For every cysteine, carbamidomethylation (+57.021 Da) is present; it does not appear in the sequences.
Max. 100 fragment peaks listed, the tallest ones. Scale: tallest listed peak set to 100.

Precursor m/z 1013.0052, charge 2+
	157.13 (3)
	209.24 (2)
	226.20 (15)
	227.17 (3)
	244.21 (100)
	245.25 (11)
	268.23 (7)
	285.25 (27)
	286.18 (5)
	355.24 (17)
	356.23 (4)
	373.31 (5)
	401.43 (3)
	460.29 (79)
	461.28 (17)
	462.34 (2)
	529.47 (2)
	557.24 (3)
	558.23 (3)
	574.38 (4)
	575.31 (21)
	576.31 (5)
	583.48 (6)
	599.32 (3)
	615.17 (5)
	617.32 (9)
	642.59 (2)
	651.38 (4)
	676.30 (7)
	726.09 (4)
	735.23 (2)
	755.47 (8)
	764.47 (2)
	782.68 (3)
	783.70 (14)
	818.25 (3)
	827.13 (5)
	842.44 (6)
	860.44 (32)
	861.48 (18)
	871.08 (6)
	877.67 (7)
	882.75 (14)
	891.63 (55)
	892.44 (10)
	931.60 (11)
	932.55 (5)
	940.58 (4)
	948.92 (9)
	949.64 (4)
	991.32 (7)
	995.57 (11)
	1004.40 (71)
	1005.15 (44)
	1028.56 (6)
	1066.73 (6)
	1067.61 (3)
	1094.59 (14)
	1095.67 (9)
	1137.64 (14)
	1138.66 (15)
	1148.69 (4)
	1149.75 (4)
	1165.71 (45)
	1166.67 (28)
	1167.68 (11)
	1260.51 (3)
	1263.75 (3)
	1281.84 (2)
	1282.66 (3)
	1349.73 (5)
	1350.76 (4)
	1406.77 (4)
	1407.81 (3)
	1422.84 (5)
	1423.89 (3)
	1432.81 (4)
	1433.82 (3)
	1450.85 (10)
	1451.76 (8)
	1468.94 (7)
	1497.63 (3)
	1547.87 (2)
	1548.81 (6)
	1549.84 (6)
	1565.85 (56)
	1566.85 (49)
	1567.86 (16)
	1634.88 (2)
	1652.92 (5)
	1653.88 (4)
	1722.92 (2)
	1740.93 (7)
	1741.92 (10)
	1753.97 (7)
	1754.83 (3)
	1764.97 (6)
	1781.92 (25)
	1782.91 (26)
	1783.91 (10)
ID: RKPPTANNSQAPSTN[Deamidated]SEPK (very high)
Mods: deamidation on N15; Formula: C83H137N27O32; Monoisotopic mass: 2023.9923 Da; Bond coverage: 10 of 18; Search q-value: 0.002; Protein: Serine/threonine-protein kinase tousled-like 1 (TLK1, Q9UKI8); Position in protein: 349-367; Protein's organism: Homo sapiens; Observed mass: 2023.996 Da
Fragment matches: 244.21 y2+ | 373.31 y3+ | 460.29 y4+ | 575.31 y5+ | 676.30 y6+ | 860.44 y8+ | 931.60 y9+ | 1260.51 y12+ | 1740.93 y17+ | 871.08 y17++ | 285.25 b2+ | 651.38 b6+ | 1094.59 b10+ | 1165.71 b11+ | 1349.73 b13+ | 1450.85 b14+ | 1565.85 b15+ | 783.70 b15++ | 1652.92 b16+ | 1781.92 b17+ | 891.63 b17++ | 226.20 y2-H2O+ | 355.24 y3-H2O+ | 557.24 y5-H2O+ | 842.44 y8-H2O+ | 1722.92 y17-H2O+ | 268.23 b2-NH3+ | 949.64 b9-NH3+ | 1148.69 b11-NH3+ | 1432.81 b14-H2O+ | 1547.87 b15-H2O+ | 1548.81 b15-NH3+ | 1634.88 b16-H2O+ | 1764.97 b17-NH3+ | 1137.64 a11+ | 1422.84 a14+ | 1753.97 a17+ | 1004.40 p-H2O++ | 576.31 y5+ isotope | 932.55 y9+ isotope | 1095.67 b10+ isotope | 1166.67 b11+ isotope | 1350.76 b13+ isotope | 1451.76 b14+ isotope | 1549.84 b15-NH3+ isotope | 1566.85 b15+ isotope | 1653.88 b16+ isotope | 1782.91 b17+ isotope

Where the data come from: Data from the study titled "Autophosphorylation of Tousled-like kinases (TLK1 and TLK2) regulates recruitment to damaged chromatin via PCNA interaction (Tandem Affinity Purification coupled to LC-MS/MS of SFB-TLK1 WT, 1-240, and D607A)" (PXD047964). Species of origin: Homo sapiens. Sample conditions: strain: HEK293T; material: cells; treatment: tandem affinity purification with SFB-TLK1 bait; extract: streptavidin and S-protein affinity purified complexes. The peptides result from digestion with trypsin. The experiment used Orbitrap Fusion Lumos as its mass spectrometer. Fragment m/z values are accurate only to about 0.5.